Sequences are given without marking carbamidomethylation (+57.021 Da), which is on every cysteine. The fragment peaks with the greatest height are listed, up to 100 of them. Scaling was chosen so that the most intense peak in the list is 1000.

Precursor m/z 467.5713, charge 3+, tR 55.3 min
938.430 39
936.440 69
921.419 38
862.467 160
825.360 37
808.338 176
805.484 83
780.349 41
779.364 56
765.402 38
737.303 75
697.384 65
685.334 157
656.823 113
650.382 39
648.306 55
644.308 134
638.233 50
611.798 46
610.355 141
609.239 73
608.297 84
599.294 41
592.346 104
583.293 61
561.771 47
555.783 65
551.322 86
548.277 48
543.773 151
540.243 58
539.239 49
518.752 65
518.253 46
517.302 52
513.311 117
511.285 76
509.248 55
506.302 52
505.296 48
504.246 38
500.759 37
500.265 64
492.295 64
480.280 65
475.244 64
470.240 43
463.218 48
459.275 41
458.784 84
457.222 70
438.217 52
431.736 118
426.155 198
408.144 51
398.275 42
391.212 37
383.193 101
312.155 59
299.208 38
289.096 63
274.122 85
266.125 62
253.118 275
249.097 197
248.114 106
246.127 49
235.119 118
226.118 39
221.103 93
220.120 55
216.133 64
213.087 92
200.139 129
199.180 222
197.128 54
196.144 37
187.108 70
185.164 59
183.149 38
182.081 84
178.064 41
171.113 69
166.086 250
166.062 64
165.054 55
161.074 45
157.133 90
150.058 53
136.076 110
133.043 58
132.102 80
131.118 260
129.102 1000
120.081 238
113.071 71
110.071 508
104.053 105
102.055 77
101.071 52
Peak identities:
mz,ion
166.086,y1
253.118,y2
480.280,y4
551.322,y5
650.382,y6
765.402,y7
862.467,y8
431.736,y8²⁺
500.265,y9²⁺
644.308,y11²⁺
274.122,b2
539.239,b4
921.419,b8
555.783,y10-NH3²⁺
246.127,a2
299.208,VAK internal
312.155,PDV internal
383.193,PDVA internal
398.275,VAKV internal
426.155,CQH internal
511.285,PDVAK internal
610.355,PDVAKV internal
101.071,Imm-Q
110.071,Imm-H
120.081,Imm-F
133.043,Imm-C(cam)
Leading candidate: LCQHPDVAKVSF
Reliability: high, 99%
Mods: only the fixed ones; Calculated monoisotopic mass: 1399.6918 Da; Backbone bonds with an ion: 10 of 11; Source protein: 4-trimethylaminobutyraldehyde dehydrogenase (ALDH9A1, P49189); Residues: 219-230; Organism: Homo sapiens

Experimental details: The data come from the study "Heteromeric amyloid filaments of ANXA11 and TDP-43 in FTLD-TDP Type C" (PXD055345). The sample derives from Homo sapiens. Experimental condition: material: prefrontal cortex, sarkosyl-insoluble filament extract; clinical group: FTLD-TDP type C; extract: sarkosyl-insoluble, chymotrypsin digest; fraction: 3. enzyme=chymotrypsin. Fragmentation was carried out by HCD, with Q Exactive Plus as the instrument.